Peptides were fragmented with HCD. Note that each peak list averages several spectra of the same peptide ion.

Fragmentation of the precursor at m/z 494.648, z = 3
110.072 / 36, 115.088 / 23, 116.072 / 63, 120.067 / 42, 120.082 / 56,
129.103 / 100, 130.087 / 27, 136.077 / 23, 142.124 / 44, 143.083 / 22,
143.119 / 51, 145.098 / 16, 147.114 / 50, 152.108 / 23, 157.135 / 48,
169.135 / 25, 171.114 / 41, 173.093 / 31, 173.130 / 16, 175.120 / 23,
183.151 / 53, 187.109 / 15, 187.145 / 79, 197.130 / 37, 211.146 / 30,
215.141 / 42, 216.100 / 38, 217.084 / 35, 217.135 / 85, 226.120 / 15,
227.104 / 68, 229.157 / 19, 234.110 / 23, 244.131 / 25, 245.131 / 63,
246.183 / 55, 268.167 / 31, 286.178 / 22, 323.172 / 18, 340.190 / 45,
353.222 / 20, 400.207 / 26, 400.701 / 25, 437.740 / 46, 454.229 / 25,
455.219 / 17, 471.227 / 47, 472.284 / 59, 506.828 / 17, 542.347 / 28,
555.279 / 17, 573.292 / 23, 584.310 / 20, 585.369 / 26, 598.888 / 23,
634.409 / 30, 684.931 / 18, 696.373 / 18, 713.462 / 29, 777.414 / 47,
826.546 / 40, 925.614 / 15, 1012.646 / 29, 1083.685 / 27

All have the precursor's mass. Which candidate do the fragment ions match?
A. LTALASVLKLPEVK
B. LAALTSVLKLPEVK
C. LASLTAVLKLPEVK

A
Matching the b and y ions to the spectrum gives 16 for A, 10 for B and 8 for C.

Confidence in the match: secure, 99%
Peaks accounted for:
- 129.103: y1-H2O
- 130.087: y1-NH3
- 147.114: y1
- 187.145: a2
- 197.130: b2-H2O
- 215.141: b2
- 229.157: y2-NH3
- 246.183: y2
- 268.167: b3-H2O
- 286.178: b3
- 340.190: int(LPE)
- 472.284: y4
- 506.828: y9^2+
- 542.347: y10^2+
- 585.369: y5
- 598.888: y11^2+
- 634.409: y12^2+
- 684.931: y13^2+
- 713.462: y6
- 826.546: y7
- 925.614: y8
- 1012.646: y9
- 1083.685: y10